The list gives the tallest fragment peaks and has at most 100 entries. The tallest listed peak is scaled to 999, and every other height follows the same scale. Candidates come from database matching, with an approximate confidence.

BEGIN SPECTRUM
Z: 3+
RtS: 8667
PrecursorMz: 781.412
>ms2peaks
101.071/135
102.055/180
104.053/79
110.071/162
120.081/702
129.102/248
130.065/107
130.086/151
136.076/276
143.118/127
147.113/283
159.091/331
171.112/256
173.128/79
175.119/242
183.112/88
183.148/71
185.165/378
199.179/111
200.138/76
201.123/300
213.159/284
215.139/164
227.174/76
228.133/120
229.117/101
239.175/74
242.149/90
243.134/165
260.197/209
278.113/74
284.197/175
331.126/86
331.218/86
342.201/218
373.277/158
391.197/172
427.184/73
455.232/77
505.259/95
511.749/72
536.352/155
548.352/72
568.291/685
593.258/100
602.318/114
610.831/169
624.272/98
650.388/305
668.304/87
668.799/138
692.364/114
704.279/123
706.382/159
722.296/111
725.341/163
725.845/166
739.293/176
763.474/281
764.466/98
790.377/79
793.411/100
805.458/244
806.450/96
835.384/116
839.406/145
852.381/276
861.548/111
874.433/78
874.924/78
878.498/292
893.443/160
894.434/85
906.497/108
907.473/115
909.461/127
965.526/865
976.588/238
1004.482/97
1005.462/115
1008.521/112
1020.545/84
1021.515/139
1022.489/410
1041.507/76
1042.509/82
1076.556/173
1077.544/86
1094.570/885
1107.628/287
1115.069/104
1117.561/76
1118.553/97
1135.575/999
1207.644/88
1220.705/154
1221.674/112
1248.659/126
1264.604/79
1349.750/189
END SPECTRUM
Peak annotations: y1+ +K at 147.113 | y2+ +L at 260.197 | y3+ +L at 373.277 | y5+ +NY at 650.388 | y6+ +I at 763.474 | y7+ +D at 878.498 | y8+ +S at 965.526 | y9+ +E at 1094.570 | y10+ +I at 1207.644 | y19++ at 1115.069 | b2+ +IG at 171.112 | b3+ +L at 284.197 | b6+ +LDH(cam) at 706.382 | b7+ +V at 805.458 | b8+ +T at 906.497 | b9+ +N at 1020.545 | b10+ +D at 1135.575 | b10++ at 568.291 | b11+ +I at 1248.659 | b14++ +ESD at 790.377 | y1-H2O+ at 129.102 | y1-NH3+ at 130.086 | y9-H2O+ at 1076.556 | y9-NH3+ at 1077.544 | y17-NH3++ at 1021.515 | b10-H2O+ at 1117.561 | b10-NH3+ at 1118.553 | a2+ at 143.118 | int(VT-CO) at 173.128 | int(VT-H2O) at 183.112 | int(LL-CO) at 199.179 | int(IN-CO) at 200.138 | int(VT) at 201.123 | int(IE-CO) at 215.139 | int(LL) at 227.174 | int(IN) at 228.133 | int(LD) at 229.117 | int(IE) at 243.134 | int(NY) at 278.113 | int(TND) at 331.126 | int(LLD) at 342.201 | int(INY) at 391.197 | immonium E at 102.055 | immonium H at 110.071 | immonium Y at 136.076
Ranking: {"IGLLDH(cam)VTNDIESDINYLLK": "60%", "IGLLD(cam)HVTNDIESDINYLLK": "15%", "anything else": "25%"}
Localization is not certain.

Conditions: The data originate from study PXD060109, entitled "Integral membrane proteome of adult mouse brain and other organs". Species of origin: Mus musculus. The sample: genotype: wild type; material: lung; extract: integral membrane fraction (carbonate-extracted); time: adult. The protease here was trypsin.